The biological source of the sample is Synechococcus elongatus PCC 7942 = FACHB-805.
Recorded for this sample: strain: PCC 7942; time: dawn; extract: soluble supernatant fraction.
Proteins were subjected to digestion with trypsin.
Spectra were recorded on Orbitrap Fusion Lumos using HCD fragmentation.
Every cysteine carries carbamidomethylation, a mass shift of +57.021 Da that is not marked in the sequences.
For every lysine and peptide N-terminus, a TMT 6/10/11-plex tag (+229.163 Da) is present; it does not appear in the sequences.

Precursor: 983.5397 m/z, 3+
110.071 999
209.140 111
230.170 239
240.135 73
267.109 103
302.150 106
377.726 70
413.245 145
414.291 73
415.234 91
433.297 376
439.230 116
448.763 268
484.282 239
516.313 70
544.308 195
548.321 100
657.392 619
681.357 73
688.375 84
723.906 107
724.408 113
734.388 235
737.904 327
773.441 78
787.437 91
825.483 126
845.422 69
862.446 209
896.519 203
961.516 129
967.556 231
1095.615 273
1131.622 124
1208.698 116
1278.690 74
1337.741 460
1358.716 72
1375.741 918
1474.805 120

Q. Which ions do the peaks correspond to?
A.
110.071: immonium H
1375.741: y11
657.392: b4
1337.741: b11
433.297: y2
737.904: b12++
1095.615: b9
230.170: tag ion
734.388: y5
967.556: b8
862.446: y6
896.519: b7
544.308: b3
961.516: y7
825.483: b6
1131.622: y9
1474.805: b12
1208.698: b10
439.230: PAAAQ internal
302.150: PFG internal
267.109: EH internal
548.321: y3
415.234: PFGL internal
787.437: b13++
688.375: y11++
1278.690: y10
240.135: PAA internal
1358.716: y11-NH3
516.313: a3
845.422: y6-NH3

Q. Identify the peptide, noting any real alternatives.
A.
#1 AGWLPAAAQIEHVPFGLVQGEDGK (firm)

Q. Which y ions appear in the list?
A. y2, y3, y5, y6, y7, y9, y10 and y11.

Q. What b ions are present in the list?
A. b3, b4, b6, b7, b8, b9, b10, b11, b12 and b13.

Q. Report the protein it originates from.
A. Arginine--tRNA ligase (argS, Q8KPU9), residues 359 to 382; number of other genes with the same peptide: 1.